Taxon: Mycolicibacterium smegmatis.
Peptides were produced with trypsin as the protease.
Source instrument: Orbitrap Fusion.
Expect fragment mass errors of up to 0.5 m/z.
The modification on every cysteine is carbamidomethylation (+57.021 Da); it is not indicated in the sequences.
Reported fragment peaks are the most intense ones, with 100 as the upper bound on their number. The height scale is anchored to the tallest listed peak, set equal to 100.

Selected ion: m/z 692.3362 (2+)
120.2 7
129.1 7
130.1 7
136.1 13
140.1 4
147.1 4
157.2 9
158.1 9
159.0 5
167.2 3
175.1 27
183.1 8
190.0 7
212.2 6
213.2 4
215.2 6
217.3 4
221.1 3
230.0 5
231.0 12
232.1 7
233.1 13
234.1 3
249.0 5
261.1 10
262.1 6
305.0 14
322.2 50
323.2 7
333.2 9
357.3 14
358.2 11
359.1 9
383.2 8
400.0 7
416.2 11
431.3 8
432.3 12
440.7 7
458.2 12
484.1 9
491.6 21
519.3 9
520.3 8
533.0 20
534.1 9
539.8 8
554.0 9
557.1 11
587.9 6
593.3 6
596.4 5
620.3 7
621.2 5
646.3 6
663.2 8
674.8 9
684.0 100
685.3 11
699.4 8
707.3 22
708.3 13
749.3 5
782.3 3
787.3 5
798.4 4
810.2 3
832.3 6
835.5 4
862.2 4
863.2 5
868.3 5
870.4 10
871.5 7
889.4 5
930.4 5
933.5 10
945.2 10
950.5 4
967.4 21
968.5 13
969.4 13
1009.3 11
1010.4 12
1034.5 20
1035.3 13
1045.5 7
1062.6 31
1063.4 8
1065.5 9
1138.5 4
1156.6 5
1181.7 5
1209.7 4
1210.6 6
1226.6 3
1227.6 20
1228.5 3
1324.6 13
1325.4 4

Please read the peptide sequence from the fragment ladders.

A neutral mass of 1382.658 Da follows from the precursor at m/z 692.3362 with charge 2+.

For the y series, read from the C-terminus and start from water plus a proton (19.018):
y1 175.1: +156.1 = R
y2 322.2: +147.1 = F
y? 699.4: +377.2 = a stretch of undetermined residues
y? 1156.6: +457.2 = a stretch of undetermined residues
y? 1227.6: +71.0 = A
Delta (MH+ - last y): 156.1 = R

b series, read from the N-terminus, starting from a proton (1.007):
b? 357.3: +356.3 = a stretch of undetermined residues
b? 557.1: +199.8 = a gap consistent with A + E, or L/I + S, or T + V
b? 685.3: +128.2 = K/Q
b? 832.3: +147.0 = F
b? 933.5: +101.2 = T
b? 1062.6: +129.1 = E
(MH+ - H2O) less the final b ion: 303.1 = a gap consistent with F + R, or M(+15.99) + R

The complement of y 1156.6 lies 129.2 from b 357.3: E

That gives RAE{199.8}(K/Q)FTEFR; these steps do not settle the rest.

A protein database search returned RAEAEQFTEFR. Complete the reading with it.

AE accounts for the 199.8 gap (calc. 200.080).
Calculated mass 1382.658 Da; observed 1382.658 Da.

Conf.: 0.99
Ion assignments: Imm-F 120.2 | a1 129.1 | y1-H2O 157.2 | y1 175.1 | y2 322.2 | b3 357.3 | b5 557.1 | b6 685.3 | y5 699.4 | b7 832.3 | b8 933.5 | y8-NH3 1010.4 | b9-NH3 1045.5 | b9 1062.6 | b9 M+1 1063.4 | y9-H2O 1138.5 | y9 1156.6 | a10 1181.7 | y10-NH3 1210.6 | y10 1227.6 | y10 M+1 1228.5